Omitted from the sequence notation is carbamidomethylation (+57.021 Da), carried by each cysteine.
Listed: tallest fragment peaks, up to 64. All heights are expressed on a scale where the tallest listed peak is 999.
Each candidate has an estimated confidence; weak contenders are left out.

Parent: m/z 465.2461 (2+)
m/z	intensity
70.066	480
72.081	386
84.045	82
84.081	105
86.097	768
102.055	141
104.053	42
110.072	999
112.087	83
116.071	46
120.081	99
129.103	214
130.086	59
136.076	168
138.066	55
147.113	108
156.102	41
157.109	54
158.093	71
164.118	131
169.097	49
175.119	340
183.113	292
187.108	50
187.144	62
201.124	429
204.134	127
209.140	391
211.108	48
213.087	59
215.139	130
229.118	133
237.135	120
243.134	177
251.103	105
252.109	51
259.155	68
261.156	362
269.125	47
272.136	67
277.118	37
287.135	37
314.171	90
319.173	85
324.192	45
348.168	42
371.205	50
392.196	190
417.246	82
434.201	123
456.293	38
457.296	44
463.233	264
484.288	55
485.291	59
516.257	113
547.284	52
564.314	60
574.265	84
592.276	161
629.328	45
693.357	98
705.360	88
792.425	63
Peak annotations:
  72.081 immonium V
  84.045 immonium E-H2O
  86.097 immonium L/I
  102.055 immonium E
  110.072 immonium H
  112.087 immonium R-NH3
  120.081 immonium F
  157.109 y1-H2O
  158.093 y1-NH3
  175.119 y1
  209.140 a2
  237.135 b2
  287.135 y2-NH3
  348.168 b3-H2O
  434.201 y3-NH3
  547.284 y4-NH3
  564.314 y4
  693.357 y5
  792.425 y6
Candidate: HVELFER - 99%
Modifications: none
Formula: C42H64N12O12
Theoretical neutral mass: 928.4767 Da
Precursor mass error: +1.1 ppm
Explained intensity: 43%
From protein: Small ribosomal subunit biogenesis GTPase RsgA (rsgA, P67681)
Protein positions: 201-207
Measured neutral mass: 928.478 Da

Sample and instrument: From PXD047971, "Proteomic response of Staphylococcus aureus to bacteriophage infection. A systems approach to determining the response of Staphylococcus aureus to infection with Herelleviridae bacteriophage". Taxonomy: Staphylococcus aureus. Sample details: strain: SA191REV (sequence type 239); material: cells; medium: LB. Peptides were generated by digestion with trypsin. Source instrument: Q Exactive HF.